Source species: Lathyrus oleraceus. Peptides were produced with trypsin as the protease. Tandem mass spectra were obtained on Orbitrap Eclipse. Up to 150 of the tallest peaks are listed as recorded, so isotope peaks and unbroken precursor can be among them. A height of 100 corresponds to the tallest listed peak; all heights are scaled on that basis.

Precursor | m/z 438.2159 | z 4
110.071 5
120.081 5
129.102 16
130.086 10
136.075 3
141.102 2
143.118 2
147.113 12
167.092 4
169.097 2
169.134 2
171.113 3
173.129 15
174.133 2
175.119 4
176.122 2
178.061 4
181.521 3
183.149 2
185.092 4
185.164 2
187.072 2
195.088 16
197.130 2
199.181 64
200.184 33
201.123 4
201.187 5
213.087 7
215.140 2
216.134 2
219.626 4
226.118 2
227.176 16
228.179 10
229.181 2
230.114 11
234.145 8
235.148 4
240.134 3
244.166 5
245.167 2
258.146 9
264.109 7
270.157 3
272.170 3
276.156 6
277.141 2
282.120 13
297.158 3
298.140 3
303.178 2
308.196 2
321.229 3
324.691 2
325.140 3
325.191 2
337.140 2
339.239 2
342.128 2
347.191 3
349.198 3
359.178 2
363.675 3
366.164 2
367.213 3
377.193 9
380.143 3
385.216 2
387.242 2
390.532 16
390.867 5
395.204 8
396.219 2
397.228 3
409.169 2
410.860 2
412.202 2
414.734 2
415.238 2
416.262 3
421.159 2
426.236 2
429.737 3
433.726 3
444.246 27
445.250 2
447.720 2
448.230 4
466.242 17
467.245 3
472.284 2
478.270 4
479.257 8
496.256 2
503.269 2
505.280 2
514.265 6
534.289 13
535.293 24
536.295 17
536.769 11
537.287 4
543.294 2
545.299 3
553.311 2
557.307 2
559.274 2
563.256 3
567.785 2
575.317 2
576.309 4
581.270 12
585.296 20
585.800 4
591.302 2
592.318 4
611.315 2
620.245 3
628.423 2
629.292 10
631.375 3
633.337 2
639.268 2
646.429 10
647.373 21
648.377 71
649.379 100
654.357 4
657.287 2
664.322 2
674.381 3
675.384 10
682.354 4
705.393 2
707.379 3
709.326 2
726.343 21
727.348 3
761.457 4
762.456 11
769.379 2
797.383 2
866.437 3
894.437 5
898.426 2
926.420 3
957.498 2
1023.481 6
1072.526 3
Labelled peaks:
147.113  y1 +K
276.156  y2 +E
347.191  y3 +A
444.246  y4 +P
559.274  y5 +D
414.734  y7²⁺ +LR
957.498  y8 +E
479.257  y8²⁺
1072.526  y9 +D
536.769  y9²⁺
585.296  y10²⁺ +P
390.532  y10³⁺
195.088  b2 +GH
282.120  b3 +S
395.204  b4 +L
466.242  b5 +A
581.270  b6 +D
129.102  y1-H2O
130.086  y1-NH3
258.146  y2-H2O
426.236  y4-H2O
769.379  y14-H2O²⁺
264.109  b3-H2O
377.193  b4-H2O
448.230  b5-H2O
563.256  b6-H2O
167.092  a2
367.213  a4
298.140  PAE internal
342.128  PDE internal
514.265  DELR internal
611.315  PDELR internal
726.343  PDELRD internal
110.071  H immonium
390.867  y10³⁺ iso1
415.238  y7²⁺ iso1
445.250  y4 iso1
467.245  b5 iso1
585.800  y10²⁺ iso1
727.348  PDELRD internal iso1
Possible identities:
1. GHSLADPDELRDPAEK: 99%
PTMs: none; Molecular formula: C73H116N22O28; Precursor mass error: +0.9 ppm; Share of listed intensity explained: 30%; Cleavages seen: 13 of 15; Stretches of unproven order: G1-H2, L10-R11